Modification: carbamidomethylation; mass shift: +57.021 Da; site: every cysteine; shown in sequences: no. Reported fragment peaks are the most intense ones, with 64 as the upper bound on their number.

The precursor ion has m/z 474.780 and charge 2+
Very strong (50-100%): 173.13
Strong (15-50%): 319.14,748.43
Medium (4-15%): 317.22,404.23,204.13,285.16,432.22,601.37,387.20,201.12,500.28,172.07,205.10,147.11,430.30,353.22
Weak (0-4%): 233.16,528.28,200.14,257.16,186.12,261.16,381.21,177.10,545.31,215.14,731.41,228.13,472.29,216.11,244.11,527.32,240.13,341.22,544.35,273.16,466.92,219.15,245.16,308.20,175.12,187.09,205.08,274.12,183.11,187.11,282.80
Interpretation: SIFGNLLGK
Estimated probability: 0.99
Mods: none
Chemical formula: C44H73N11O12
Theoretical neutral mass: 947.5440 Da
Explained intensity: 83%
Backbone bonds with an ion: 7 of 8
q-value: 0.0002
Protein's organism: Madurella mycetomatis
Cleavage: one end was not made by the enzyme
Order not fixed by the main ion series: S1-I2
Matched peaks: 147.11 -> y1; 172.07 -> internal GN; 173.13 -> a2; 177.10 -> internal FG-CO; 183.11 -> b2-H2O; 186.12 -> y2-H2O; 187.11 -> y2-NH3; 200.14 -> internal NL-CO; 201.12 -> b2; 204.13 -> y2; 205.10 -> internal FG; 228.13 -> internal NL; 233.16 -> internal IF-CO; 261.16 -> internal IF; 285.16 -> internal GNL; 317.22 -> y3; 319.14 -> internal FGN; 341.22 -> internal NLL; 387.20 -> b4-H2O; 430.30 -> y4; 432.22 -> internal IFGN; 527.32 -> y5-NH3; 544.35 -> y5; 601.37 -> y6; 731.41 -> y7-NH3; 748.43 -> y7

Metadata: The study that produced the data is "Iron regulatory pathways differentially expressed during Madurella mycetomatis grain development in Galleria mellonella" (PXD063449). Derived from Madurella mycetomatis. Conditions of this sample: strain: MM55; material: mycelia; treatment: iron limitation; time: 7 days; medium: iron-deplete yeast nitrogen base with glucose and glutamine, pH 6.5; extract: SDS lysate, FASP tryptic digest. The proteins had been digested by trypsin. Fragmentation by HCD; spectra measured on Q Exactive.